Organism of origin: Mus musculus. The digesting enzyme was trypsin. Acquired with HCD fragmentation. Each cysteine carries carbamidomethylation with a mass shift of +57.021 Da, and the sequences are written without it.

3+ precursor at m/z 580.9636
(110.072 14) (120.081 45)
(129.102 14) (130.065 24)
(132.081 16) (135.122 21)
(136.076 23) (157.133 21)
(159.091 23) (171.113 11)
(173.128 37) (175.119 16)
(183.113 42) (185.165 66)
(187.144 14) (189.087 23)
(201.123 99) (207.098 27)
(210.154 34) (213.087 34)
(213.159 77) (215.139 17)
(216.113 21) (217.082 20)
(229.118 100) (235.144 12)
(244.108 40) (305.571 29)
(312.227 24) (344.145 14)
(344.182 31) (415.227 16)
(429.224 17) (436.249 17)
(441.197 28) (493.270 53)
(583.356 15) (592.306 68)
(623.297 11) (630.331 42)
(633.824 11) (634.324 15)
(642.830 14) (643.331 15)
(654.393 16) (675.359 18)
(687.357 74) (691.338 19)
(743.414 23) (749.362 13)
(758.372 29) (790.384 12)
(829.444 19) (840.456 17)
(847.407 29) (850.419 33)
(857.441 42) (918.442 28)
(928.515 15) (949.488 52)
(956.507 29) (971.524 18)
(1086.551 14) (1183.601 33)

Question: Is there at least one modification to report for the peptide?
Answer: Yes, specifically a heavy SILAC label on K16.

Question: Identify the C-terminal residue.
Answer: Lysine (K).

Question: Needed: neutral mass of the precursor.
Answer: The neutral mass is 1739.869 Da, from (m/z − 1.00728) × 3.

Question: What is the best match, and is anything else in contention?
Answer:
#1 LDIDTPDIDIHGPEGK(+6.02) [confident]

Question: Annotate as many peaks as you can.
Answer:
y2 210.154
y4 436.249
y5 493.270
y6 630.331
y7 743.414
y9 971.524
y10 1086.551
y11 1183.601
y11^2 592.306
y12^2 642.830
b2 229.118
y1-H2O 135.122
y12-H2O^2 633.824
y13-H2O^2 691.338
a2 201.123
int. DID 344.145
int. PDID 441.197
imm. H 110.072
y12-H2O^2 M+1 634.324
y12^2 M+1 643.331

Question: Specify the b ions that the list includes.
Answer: b2.

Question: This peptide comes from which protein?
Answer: AHNAK nucleoprotein (Ahnak, E9Q616), residues 4338 to 4353.

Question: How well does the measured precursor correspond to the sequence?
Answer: Referenced to the computed m/z of 580.9631, the error is +0.9 ppm.

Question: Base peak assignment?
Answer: At m/z 229.118: b2, corresponding to the first 2 residues (LD), charge 1+.